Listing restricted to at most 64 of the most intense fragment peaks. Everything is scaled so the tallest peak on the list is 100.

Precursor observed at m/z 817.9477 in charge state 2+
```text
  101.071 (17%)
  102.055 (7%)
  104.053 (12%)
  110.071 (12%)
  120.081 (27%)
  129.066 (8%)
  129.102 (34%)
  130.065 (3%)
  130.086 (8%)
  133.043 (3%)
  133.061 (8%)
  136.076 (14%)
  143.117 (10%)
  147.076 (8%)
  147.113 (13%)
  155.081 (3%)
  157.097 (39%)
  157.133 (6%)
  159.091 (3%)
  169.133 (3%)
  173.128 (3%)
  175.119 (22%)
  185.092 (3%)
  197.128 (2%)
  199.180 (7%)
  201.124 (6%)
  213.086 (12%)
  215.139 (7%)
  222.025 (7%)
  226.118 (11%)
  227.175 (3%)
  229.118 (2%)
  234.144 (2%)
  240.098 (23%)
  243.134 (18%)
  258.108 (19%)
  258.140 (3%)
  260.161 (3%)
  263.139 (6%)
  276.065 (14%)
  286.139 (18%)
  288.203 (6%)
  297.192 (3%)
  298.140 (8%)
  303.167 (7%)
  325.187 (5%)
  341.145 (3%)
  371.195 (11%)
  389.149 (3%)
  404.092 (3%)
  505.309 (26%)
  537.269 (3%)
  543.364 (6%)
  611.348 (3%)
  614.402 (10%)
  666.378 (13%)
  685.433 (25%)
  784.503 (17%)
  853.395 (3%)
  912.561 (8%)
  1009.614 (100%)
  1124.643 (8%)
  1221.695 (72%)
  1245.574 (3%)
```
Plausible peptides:
1) [Carbamyl]-LEQPDPGAVAAAAILR (almost certain, 99%)
Molecular formula: C71H119N21O23
Monoisotopic mass: 1633.8788 Da
Precursor error: +1.3 ppm
Explained intensity: 68%
Protein: Triokinase/FMN cyclase (TKFC, Q3LXA3)
Location: 552-567
Neutral mass: 1633.881 Da
Residues whose order the peaks leave open: G7-A8, A12-I14
Peak annotations:
| m/z | ion |
|---|---|
| 175.119 | y1 |
| 288.203 | y2 |
| 543.364 | y5 |
| 614.402 | y6 |
| 685.433 | y7 |
| 784.503 | y8 |
| 912.561 | y10 |
| 1009.614 | y11 |
| 505.309 | y11++ |
| 1124.643 | y12 |
| 1221.695 | y13 |
| 611.348 | y13++ |
| 157.097 | b1 |
| 286.139 | b2 |
| 666.378 | y14-H2O++ |
| 129.102 | a1 |
| 129.066 | internal-GA |
| 155.081 | internal-PG |
| 185.092 | internal-PD-CO |
| 199.180 | internal-IL-CO |
| 213.086 | internal-PD |
| 226.118 | internal-QP |
| 227.175 | internal-IL |
| 240.098 | internal-EQ-H2O |
| 258.108 | internal-EQ |
| 325.187 | internal-PGAV |
| 341.145 | internal-QPD |
| 537.269 | internal-PDPGAV |
| 101.071 | immonium Q |
| 102.055 | immonium E |

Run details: Species sampled: Homo sapiens. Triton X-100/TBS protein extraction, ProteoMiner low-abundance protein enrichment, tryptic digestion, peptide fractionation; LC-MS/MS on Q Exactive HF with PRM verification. Proteolytic enzyme: trypsin. Fragmentation by HCD.